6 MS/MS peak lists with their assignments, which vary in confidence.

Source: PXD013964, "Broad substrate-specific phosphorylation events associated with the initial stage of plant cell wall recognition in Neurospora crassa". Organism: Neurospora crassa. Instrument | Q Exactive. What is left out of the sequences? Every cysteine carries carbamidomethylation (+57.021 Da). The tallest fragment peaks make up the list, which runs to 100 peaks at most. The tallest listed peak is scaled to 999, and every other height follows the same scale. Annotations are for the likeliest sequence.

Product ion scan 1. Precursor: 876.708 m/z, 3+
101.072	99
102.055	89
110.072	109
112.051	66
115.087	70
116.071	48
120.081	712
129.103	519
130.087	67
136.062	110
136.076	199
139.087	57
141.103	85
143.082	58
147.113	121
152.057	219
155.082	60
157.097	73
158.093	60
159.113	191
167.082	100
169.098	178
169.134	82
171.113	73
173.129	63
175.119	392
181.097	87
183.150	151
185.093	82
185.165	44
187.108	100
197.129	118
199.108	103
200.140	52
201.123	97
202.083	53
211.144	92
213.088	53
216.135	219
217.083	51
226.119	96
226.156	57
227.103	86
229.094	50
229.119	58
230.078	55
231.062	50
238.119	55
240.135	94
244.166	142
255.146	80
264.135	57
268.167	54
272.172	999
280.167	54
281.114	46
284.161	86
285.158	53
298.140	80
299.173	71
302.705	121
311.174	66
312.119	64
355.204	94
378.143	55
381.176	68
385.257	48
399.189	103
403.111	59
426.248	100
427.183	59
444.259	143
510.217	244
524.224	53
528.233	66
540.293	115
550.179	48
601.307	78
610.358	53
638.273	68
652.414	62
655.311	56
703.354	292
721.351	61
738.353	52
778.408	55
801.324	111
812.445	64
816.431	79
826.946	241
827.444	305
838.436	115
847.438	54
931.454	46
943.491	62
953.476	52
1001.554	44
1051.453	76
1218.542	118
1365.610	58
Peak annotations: no assignments
Peptide matches: no peptide assigned

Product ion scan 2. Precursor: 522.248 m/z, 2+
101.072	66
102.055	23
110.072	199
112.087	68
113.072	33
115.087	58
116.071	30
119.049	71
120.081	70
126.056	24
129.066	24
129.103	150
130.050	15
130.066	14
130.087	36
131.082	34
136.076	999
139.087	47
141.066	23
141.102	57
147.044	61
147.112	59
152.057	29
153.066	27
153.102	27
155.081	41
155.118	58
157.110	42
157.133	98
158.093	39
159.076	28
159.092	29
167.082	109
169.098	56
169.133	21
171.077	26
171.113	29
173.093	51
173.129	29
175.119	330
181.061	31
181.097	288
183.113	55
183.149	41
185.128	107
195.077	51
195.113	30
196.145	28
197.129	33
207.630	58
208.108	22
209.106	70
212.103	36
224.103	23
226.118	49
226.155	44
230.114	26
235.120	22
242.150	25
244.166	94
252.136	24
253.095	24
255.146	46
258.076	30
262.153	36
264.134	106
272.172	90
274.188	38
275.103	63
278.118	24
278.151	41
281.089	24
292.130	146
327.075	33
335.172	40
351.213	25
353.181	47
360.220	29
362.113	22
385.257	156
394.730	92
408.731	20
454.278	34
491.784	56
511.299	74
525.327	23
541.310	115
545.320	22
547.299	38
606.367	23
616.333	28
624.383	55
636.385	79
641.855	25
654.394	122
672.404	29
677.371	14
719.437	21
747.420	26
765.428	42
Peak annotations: 175.119 [y1], 385.257 [y3], 292.130 [b2], 157.110 [y1-H2O], 158.093 [y1-NH3], 454.278 [y4-H3PO4], 541.310 [y5-H3PO4], 654.394 [y6-H3PO4], 275.103 [b2-NH3], 264.134 [a2], 101.072 [imm Q], 112.087 [imm R-NH3], 136.076 [imm Y]
Peptide matches: {"YQISS(+79.97)PIR": "85%", "YQIS(+79.97)SPIR": "15%"}
Same sequence; the site is what is uncertain.

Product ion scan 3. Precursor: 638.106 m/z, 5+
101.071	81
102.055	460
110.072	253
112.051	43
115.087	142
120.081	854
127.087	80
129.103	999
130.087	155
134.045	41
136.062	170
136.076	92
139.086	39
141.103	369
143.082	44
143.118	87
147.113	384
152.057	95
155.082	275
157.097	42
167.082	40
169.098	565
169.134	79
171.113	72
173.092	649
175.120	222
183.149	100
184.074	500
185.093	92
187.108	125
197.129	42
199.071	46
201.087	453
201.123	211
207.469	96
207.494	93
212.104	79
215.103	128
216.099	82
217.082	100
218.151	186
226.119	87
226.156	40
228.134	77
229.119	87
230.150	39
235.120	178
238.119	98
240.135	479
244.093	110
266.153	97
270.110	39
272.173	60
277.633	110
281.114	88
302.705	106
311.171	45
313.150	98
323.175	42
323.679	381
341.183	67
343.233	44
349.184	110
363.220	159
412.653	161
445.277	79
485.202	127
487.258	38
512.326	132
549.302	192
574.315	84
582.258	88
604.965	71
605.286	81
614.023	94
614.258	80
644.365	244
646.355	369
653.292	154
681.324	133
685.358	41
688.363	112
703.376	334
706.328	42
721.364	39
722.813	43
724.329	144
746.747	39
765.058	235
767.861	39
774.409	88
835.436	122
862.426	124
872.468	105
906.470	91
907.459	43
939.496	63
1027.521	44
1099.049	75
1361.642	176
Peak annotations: no assignments
Peptide matches: none found

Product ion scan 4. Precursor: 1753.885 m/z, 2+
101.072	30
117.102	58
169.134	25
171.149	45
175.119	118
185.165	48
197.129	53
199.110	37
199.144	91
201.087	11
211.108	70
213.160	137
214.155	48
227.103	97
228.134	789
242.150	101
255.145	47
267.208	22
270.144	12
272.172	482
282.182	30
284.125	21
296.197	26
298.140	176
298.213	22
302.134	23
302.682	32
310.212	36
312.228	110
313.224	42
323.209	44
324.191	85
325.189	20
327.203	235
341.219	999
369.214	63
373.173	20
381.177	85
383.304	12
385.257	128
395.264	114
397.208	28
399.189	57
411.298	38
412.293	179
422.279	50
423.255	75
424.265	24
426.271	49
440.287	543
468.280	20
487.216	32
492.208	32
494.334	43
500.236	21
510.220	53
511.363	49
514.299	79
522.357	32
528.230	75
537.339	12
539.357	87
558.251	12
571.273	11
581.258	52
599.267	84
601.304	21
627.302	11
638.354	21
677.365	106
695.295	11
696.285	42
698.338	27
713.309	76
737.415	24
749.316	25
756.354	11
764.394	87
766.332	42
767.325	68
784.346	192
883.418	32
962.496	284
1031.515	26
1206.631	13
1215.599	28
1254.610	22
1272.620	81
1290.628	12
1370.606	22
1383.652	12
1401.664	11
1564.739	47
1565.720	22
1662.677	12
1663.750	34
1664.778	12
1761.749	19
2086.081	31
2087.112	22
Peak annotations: no assignments
Peptide matches: not identified

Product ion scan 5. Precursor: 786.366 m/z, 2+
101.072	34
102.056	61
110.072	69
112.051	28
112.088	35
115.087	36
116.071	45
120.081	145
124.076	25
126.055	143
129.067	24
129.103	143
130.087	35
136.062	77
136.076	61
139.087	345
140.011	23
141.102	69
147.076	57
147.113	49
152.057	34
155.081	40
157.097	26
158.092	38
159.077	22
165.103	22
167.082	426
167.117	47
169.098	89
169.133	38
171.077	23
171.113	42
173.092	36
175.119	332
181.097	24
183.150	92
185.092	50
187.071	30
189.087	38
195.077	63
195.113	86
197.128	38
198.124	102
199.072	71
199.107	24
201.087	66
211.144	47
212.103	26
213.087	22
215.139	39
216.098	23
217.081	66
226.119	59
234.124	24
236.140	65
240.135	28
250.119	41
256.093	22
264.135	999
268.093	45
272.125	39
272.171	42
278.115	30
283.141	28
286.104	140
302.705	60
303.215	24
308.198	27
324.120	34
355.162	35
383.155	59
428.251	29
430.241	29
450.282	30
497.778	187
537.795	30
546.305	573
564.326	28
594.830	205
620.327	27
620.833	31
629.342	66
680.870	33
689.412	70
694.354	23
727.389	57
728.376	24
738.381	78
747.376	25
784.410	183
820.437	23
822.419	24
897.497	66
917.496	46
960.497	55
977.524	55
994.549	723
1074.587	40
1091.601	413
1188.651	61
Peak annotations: 175.119 [y1], 303.215 [y2], 450.282 [y3], 564.326 [y4], 727.389 [y5], 784.410 [y6], 897.497 [y7], 994.549 [y8], 497.778 [y8(2+)], 1091.601 [y9], 546.305 [y9(2+)], 1188.651 [y10], 594.830 [y10(2+)], 217.081 [b2], 158.092 [y1-NH3], 977.524 [y8-NH3], 537.795 [y9-NH3(2+)], 629.342 [y11-H3PO4(2+)], 199.072 [b2-H2O], 286.104 [b3-H3PO4], 383.155 [b4-H3PO4], 189.087 [a2], 167.117 [internal PP-CO], 171.113 [internal LG], 183.150 [internal PL-CO], 195.113 [internal PP], 211.144 [internal PL], 250.119 [internal YN-CO], 278.115 [internal YN], 308.198 [internal PPL], 102.056 [imm E], 112.088 [imm R-NH3], 120.081 [imm F], 136.076 [imm Y]
Peptide matches: {"SES(+79.97)PPPLGYNFKR": "98%"}

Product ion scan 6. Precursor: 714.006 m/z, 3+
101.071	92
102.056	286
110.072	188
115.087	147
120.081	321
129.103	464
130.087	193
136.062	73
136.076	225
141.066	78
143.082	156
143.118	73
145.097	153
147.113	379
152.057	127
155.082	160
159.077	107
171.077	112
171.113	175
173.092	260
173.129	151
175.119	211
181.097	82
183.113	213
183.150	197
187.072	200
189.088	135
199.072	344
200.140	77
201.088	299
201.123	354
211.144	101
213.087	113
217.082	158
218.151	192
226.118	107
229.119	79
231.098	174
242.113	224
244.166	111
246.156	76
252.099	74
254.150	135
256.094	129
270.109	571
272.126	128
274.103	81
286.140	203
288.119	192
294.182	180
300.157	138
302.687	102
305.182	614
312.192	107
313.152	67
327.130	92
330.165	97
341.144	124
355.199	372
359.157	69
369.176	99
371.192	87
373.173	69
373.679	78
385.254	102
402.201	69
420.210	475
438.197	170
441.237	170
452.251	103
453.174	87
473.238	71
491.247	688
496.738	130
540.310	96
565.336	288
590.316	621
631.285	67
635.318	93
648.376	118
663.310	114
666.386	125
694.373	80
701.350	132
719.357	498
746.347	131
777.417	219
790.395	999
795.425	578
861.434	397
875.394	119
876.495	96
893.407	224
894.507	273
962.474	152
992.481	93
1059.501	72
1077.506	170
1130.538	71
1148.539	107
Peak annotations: 147.113 [y1], 218.151 [y2], 305.182 [y3], 420.210 [y4], 491.247 [y5], 590.316 [y6], 719.357 [y7], 790.395 [y8], 861.434 [y9], 962.474 [y10], 1077.506 [y11], 1148.539 [y12], 201.123 [b2], 453.174 [b4], 663.310 [b6], 893.407 [b8], 992.481 [b9], 129.103 [y1-H2O], 130.087 [y1-NH3], 200.140 [y2-H2O], 402.201 [y4-H2O], 473.238 [y5-H2O], 701.350 [y7-H2O], 1059.501 [y11-H2O], 1130.538 [y12-H2O], 183.113 [b2-H2O], 254.150 [b3-H2O], 355.199 [b4-H3PO4], 452.251 [b5-H3PO4], 565.336 [b6-H3PO4], 666.386 [b7-H3PO4], 746.347 [b7-H2O], 795.425 [b8-H3PO4], 875.394 [b8-H2O], 173.129 [a2], 244.166 [a3], 635.318 [a6], 115.087 [internal AA-CO], 141.066 [internal SA-H2O], 143.082 [internal AA], 143.118 [internal VA-CO], 145.097 [internal TA-CO], 155.082 [internal TA-H2O], 159.077 [internal SA], 171.113 [internal VA], 173.092 [internal TA], 183.150 [internal PI-CO], 187.072 [internal AD], 189.088 [internal DT-CO], 199.072 [internal DT-H2O], 201.088 [internal AE], 211.144 [internal PI], 213.087 [internal TE-H2O], 217.082 [internal DT], 229.119 [internal EV], 231.098 [internal TE], 256.094 [internal ADS-H2O], 270.109 [internal ADT-H2O], 272.126 [internal AAE], 274.103 [internal ADS], 286.140 [internal VAD], 288.119 [internal ADT], 294.182 [internal PIT-H2O], 300.157 [internal EVA], 312.192 [internal PIT], 330.165 [internal TEV], 359.157 [internal ADTA], 371.192 [internal AAEV], 373.173 [internal TAAE], 441.237 [internal PITE], 540.310 [internal PITEV], 102.056 [imm E]
Peptide matches: {"LSAT(+79.97)PITEVADTAAEVADSAK": "90%", "LS(+79.97)ATPITEVADTAAEVADSAK": "10%"}
Same sequence; the site is what is uncertain.